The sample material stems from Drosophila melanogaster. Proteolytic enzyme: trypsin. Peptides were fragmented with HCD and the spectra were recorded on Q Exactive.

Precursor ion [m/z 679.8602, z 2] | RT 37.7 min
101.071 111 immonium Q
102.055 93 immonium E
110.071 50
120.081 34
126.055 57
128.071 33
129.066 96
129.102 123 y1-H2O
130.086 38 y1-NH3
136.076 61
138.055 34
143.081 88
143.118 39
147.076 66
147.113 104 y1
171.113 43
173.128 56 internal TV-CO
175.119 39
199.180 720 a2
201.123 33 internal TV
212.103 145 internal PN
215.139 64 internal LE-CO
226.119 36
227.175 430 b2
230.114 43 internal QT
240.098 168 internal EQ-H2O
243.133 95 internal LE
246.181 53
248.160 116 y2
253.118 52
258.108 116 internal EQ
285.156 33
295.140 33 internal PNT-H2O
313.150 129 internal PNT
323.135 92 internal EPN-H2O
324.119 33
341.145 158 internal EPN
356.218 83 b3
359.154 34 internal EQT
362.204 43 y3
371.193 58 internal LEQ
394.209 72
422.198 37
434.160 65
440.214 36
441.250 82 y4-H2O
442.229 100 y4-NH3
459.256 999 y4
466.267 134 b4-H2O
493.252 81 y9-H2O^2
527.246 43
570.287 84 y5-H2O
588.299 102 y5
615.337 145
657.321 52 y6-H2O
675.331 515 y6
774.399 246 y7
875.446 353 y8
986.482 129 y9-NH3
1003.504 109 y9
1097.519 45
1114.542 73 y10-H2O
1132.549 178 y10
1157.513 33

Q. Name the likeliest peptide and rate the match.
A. LLEQTVSEPNTK, 0.99

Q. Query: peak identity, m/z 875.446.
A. m/z 875.446 is identified as y8, representing the last 8 residues (TVSEPNTK), charge 1+.

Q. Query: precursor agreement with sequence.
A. Theoretical m/z = 679.8617, thus error = -2.3 ppm.